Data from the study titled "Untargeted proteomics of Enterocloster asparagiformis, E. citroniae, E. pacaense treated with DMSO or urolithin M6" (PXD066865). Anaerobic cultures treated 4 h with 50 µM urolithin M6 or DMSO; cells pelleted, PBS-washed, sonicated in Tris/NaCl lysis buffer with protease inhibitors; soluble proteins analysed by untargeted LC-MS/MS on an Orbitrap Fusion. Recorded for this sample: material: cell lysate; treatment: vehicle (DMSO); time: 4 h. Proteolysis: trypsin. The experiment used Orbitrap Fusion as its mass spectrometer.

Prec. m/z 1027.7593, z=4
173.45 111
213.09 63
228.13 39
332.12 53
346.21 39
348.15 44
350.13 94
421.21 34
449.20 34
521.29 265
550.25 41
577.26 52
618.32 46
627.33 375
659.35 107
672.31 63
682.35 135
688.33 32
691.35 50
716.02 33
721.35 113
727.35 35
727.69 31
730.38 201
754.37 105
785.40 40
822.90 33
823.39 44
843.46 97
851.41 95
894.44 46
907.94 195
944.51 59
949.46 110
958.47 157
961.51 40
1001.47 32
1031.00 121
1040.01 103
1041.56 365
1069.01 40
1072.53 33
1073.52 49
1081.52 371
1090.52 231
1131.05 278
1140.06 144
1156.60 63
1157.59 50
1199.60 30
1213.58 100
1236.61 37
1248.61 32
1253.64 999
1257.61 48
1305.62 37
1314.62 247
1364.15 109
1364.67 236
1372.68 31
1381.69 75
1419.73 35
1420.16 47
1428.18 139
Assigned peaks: [(346.21, "y4"), (659.35, "y7"), (730.38, "y8"), (843.46, "y9"), (944.51, "y10"), (1041.56, "y11"), (521.29, "y11++"), (1156.60, "y12"), (1253.64, "y13"), (627.33, "y13++"), (1381.69, "y14"), (691.35, "y14++"), (672.31, "b6"), (785.40, "b7"), (1001.47, "b9"), (1157.59, "b10"), (822.90, "b14++"), (851.41, "b15++"), (907.94, "b16++"), (958.47, "b17++"), (1040.01, "b18++"), (1090.52, "b19++"), (727.35, "b19+++"), (1140.06, "b20++"), (1213.58, "b21++"), (1314.62, "b23++"), (1364.15, "b24++"), (1428.18, "b25++"), (1236.61, "y13-NH3"), (618.32, "y13-H2O++"), (1364.67, "y14-NH3"), (682.35, "y14-H2O++"), (949.46, "b17-H2O++"), (1031.00, "b18-H2O++"), (1081.52, "b19-H2O++"), (1131.05, "b20-H2O++"), (1248.61, "b22-NH3++"), (1305.62, "b23-H2O++"), (213.09, "int. PD"), (228.13, "int. LN"), (332.12, "int. FSD-H2O"), (350.13, "int. FSD"), (449.20, "int. VFSD"), (823.39, "b14++ isotope")]
Candidate peptides:
1. NGYTHVITDRLNEMGLTYTVFSDVQPDPTLANAQAGAK: 99%
Mods: none; Cleavages seen: 22 of 37; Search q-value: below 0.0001; Residues the ladder does not order: N1-V6, T8-D9, L11-M14, S22-D23, N32-Q34, A35-K38